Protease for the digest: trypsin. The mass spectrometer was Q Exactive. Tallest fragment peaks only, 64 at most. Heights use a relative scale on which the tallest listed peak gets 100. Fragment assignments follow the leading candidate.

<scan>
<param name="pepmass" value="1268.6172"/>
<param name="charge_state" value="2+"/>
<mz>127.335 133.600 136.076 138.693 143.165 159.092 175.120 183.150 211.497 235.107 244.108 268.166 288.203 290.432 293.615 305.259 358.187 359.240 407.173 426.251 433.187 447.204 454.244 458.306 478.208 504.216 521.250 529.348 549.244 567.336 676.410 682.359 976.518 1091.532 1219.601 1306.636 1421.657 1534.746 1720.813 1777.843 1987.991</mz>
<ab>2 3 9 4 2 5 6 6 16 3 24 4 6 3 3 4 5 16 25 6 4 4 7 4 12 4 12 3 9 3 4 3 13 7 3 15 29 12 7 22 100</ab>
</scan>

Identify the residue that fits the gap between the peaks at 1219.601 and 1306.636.
The step is 87.035; serine (S) has residue mass 87.032 and matches it.

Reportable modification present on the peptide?
No, none.

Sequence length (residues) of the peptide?
23 residues in total.

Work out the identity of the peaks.
175.120 → y(1) +R
288.203 → y(2) +I
359.240 → y(3) +A
458.306 → y(4) +V
529.348 → y(5) +A
676.410 → y(6) +F
976.518 → y(9) +NGE
1091.532 → y(10) +D
1219.601 → y(11) +Q
1306.636 → y(12) +S
1421.657 → y(13) +D
1534.746 → y(14) +I
1720.813 → y(15) +W
1777.843 → y(16) +G
1987.991 → y(18) +PI
244.108 → b(2) +GW
407.173 → b(3) +Y
478.208 → b(4) +A
549.244 → b(5) +A
521.250 → a(5)
235.107 → internal YA
268.166 → internal PIG
454.244 → internal PIGW
682.359 → internal PIGWID
136.076 → imm. Y
159.092 → imm. W

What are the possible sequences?
GWYAAPIGWIDSQDNGEFAVAIR (99%)

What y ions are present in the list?
y1, y2, y3, y4, y5, y6, y9, y10, y11, y12, y13, y14, y15, y16 and y18.